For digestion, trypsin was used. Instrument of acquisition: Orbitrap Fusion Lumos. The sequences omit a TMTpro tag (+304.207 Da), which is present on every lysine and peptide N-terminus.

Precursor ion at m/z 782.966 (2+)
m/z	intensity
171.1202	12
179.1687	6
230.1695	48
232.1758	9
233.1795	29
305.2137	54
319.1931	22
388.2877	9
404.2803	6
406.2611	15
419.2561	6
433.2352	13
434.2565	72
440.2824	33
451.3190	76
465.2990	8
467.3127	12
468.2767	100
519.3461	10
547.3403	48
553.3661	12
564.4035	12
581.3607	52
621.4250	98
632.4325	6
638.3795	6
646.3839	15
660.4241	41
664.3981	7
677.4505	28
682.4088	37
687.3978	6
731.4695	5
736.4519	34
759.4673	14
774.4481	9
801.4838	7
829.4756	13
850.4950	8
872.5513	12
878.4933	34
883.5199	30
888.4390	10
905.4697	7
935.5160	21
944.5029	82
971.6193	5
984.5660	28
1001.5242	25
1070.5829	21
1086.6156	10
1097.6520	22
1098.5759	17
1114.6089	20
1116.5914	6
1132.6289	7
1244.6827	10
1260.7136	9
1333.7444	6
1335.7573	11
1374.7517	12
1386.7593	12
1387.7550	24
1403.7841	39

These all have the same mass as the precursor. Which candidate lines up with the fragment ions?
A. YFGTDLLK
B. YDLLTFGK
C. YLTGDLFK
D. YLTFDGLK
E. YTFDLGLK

YLTFDGLK, labeled D. Matched fragment ions of the b and y series: 7 for A, 4 for B, 8 for C, 14 for D and 8 for E.

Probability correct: 0.99
Labelled peaks: y1 = 451.3190 | y2 = 564.4035 | y3 = 621.4250 | y4 = 736.4519 | y5 = 883.5199 | y6 = 984.5660 | y7 = 1097.6520 | b1 = 468.2767 | b2 = 581.3607 | b3 = 682.4088 | b4 = 829.4756 | b5 = 944.5029 | b6 = 1001.5242 | b7 = 1114.6089 | b3-H2O = 664.3981 | a1 = 440.2824 | a2 = 553.3661 | a4 = 801.4838 | a7 = 1086.6156 | precursor-NH3²⁺ = 774.4481 | intact tag = 305.2137